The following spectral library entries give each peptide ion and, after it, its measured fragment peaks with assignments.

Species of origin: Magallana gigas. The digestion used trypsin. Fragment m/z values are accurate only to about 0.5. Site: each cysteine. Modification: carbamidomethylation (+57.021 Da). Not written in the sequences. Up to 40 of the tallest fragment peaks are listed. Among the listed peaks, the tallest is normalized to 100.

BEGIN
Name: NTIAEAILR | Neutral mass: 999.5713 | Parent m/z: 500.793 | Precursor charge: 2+
mass,RA,Ion
216.10,9,b2
283.26,6,
288.31,5,y2
311.25,7,b3-H2O
329.26,12,b3
393.39,4,y7(2+)
400.28,6,b4
401.31,4,y3
429.15,5,
443.64,4,
469.05,5,
472.28,12,y4
474.61,5,
479.59,39,
482.28,9,
483.25,9,
484.22,6,
488.67,9,
489.40,4,
491.81,100,precursor-H2O(2+)
493.20,12,
494.40,8,
522.38,5,
549.73,6,
562.22,4,
571.19,4,
582.71,5,
590.78,11,
591.57,6,
593.14,12,
600.46,15,b6
601.38,13,y5
641.73,5,
642.34,15,
642.97,15,
658.51,4,
672.43,49,y6
676.49,6,
785.49,30,y7
796.35,5,
END
Confidence: 99%

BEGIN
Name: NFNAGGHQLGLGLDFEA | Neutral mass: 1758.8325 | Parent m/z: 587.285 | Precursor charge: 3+
mass,RA,Ion
201.16,2,
277.27,4,
392.34,3,
470.34,2,b9(2+)
481.36,3,y4
499.02,2,b10(2+)
505.38,2,
514.92,14,
547.52,4,
551.93,4,
555.59,12,b11(2+)
557.88,74,
558.94,2,
562.46,5,
570.38,2,
571.44,2,
575.46,8,
576.20,4,
577.72,2,
626.64,2,
631.78,3,
640.59,21,b13(2+)
641.46,4,
651.47,4,y6
698.15,41,b14(2+)
698.94,7,
702.22,3,
705.76,3,
740.90,2,
750.22,3,y15(2+)
758.04,4,
762.77,4,
763.50,3,
771.74,51,b15(2+)
772.53,8,
821.74,2,
827.28,8,b16-H2O(2+)
828.22,3,
836.24,100,b16(2+)
837.02,17,
END
Confidence: 99%